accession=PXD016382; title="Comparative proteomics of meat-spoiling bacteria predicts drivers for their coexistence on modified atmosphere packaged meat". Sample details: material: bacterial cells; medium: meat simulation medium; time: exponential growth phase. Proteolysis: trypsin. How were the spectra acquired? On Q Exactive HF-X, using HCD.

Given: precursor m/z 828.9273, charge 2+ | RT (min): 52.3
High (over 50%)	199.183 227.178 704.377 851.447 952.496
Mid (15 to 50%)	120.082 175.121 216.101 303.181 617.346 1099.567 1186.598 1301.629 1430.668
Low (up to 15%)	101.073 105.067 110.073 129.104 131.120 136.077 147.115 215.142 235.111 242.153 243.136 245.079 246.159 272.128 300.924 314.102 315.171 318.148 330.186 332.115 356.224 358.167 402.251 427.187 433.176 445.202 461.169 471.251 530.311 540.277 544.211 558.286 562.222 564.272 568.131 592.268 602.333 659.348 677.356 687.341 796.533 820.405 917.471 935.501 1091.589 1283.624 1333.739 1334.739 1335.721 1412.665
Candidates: {"LLEDSFTFSSQVGAR": "99%"}
Modified residues: none | Formula: C73H113N19O25 | Calculated mass: 1655.8155 Da | Intensity explained: 82% | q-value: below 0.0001
Peak annotations:
101.073  imm Q
120.082  imm F
175.121  y1
199.183  a2
215.142  int(LE-28)
216.101  int(SQ)
227.178  b2
235.111  int(SF)
243.136  int(LE)
245.079  int(ED)
246.159  y2
303.181  y3
314.102  int(EDS-18)
315.171  int(SQV)
332.115  int(EDS)
356.224  b3
358.167  int(LED)
402.251  y4
471.251  b4
530.311  y5
540.277  b5-18
558.286  b5
617.346  y6
687.341  b6-18
704.377  y7
820.405  precursor-17^2+
851.447  y8
952.496  y9
1099.567  y10
1186.598  y11
1283.624  y12-18
1301.629  y12
1412.665  y13-18
1430.668  y13